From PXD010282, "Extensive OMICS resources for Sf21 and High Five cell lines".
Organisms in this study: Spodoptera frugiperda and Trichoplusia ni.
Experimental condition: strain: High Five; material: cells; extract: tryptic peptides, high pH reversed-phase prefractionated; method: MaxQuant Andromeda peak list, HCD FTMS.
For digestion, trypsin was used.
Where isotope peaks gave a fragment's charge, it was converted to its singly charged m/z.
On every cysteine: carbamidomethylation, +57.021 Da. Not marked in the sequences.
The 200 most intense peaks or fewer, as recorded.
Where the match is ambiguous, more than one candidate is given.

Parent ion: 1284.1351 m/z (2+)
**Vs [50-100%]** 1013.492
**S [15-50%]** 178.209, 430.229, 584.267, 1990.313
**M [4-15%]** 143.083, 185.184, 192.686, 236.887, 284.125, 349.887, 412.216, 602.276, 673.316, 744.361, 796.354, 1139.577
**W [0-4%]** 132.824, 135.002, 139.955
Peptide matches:
1) AATFLSSLANYSNTIPTAAAGDPDAK (confidence 90%)
Formula: C112H175N29O40
Calculated mass: 2566.2551 Da
Intensity explained: 73%
Bond coverage: 7 of 25
From protein: Solute carrier family 12 member 4 isoform X1 (LOC113501932, A0A7E5WF72)
Location: 99-124
Species: Trichoplusia ni
Neutral mass: 2566.256 Da
Residues the ladder does not order: T3-Y11, S12-I15, P16-A18, G21-D22, P23-K26
Fragment ions: b2 (143.083); int PDA (284.125); y4-H2O (412.216); y4 (430.229); y6-H2O (584.267); y6 (602.276); y7 (673.316); y8 (744.361); y11 (1013.492); b11 (1139.577)